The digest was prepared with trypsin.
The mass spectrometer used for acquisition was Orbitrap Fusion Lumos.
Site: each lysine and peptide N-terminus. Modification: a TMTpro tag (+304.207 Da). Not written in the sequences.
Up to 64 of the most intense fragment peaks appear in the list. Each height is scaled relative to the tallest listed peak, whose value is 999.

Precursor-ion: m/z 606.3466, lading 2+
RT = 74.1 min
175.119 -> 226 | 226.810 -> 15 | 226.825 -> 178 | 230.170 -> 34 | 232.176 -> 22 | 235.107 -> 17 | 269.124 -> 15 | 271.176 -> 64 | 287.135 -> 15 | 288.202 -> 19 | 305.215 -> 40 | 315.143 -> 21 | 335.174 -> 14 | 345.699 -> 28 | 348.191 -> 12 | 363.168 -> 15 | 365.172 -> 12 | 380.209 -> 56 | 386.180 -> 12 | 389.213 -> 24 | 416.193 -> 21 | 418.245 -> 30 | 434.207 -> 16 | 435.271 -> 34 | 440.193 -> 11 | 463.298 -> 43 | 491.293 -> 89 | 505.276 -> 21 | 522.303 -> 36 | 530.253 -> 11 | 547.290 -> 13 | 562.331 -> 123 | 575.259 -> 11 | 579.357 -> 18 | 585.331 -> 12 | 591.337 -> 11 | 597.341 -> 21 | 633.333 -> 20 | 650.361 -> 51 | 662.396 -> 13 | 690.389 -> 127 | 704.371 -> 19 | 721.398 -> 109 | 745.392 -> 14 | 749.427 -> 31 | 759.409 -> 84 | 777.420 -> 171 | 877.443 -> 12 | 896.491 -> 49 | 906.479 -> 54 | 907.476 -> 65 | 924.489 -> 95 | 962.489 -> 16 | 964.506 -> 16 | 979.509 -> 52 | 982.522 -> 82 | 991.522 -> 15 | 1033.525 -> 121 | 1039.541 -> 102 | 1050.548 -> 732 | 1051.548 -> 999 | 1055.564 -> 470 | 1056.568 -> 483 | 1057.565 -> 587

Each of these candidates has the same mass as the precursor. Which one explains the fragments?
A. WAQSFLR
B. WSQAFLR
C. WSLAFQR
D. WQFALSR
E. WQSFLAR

Select A (WAQSFLR).

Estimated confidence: 99%
Ion assignments: 175.119: y1 | 288.202: y2 | 435.271: y3 | 522.303: y4 | 650.361: y5 | 721.398: y6 | 491.293: b1 | 562.331: b2 | 690.389: b3 | 777.420: b4 | 924.489: b5 | 271.176: y2-NH3 | 418.245: y3-NH3 | 505.276: y4-NH3 | 633.333: y5-NH3 | 704.371: y6-NH3 | 759.409: b4-H2O | 906.479: b5-H2O | 463.298: a1 | 662.396: a3 | 749.427: a4 | 896.491: a5 | 597.341: precursor-H2O^2 | 269.124: AQS-H2O internal | 287.135: AQS internal | 348.191: SFL internal | 363.168: QSF internal | 434.207: AQSF internal | 305.215: cleaved tag